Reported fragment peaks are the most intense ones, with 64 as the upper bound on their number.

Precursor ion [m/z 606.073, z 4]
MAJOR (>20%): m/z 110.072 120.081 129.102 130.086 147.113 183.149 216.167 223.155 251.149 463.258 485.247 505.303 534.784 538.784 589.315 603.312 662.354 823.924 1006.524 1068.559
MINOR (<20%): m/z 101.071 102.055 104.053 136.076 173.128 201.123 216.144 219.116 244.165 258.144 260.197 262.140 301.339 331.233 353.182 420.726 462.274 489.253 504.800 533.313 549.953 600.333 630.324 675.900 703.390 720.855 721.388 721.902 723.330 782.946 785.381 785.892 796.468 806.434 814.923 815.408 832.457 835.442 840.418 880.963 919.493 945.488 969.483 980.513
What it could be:
* SFRQALHEVHPISSGLEAMALK (prob. 0.99)
Elemental formula: C107H173N31O31S
Calculated mass: 2420.2634 Da
Order not fixed by the main ion series: S1-L6, P11-I12
Peaks accounted for:
101.071 → immonium Q
102.055 → immonium E
104.053 → immonium M
110.072 → immonium H
120.081 → immonium F
129.102 → y1-H2O
130.086 → y1-NH3
147.113 → y1
173.128 → internal IS-CO
201.123 → internal IS
223.155 → internal LH-CO
251.149 → internal LH
258.144 → internal SGL
260.197 → y2
331.233 → y3
420.726 → b7++
462.274 → y4
485.247 → b8++
533.313 → y5
534.784 → b9++
603.312 → b10++
630.324 → b17+++
662.354 → y6
703.390 → b6
814.923 → b15-H2O++
815.408 → b15-NH3++
823.924 → b15++
832.457 → y8
919.493 → y9
969.483 → b8
980.513 → b18++
1006.524 → y10
1068.559 → b9

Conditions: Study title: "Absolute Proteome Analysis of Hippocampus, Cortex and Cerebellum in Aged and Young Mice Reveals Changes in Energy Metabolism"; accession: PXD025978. In terms of species, the sample is from Mus musculus. Recorded for this sample: strain: C57BL/10J; extract: SDS lysate, MED FASP LysC and trypsin digest. The digestion used trypsin. Run on Q Exactive HF, fragmented with HCD.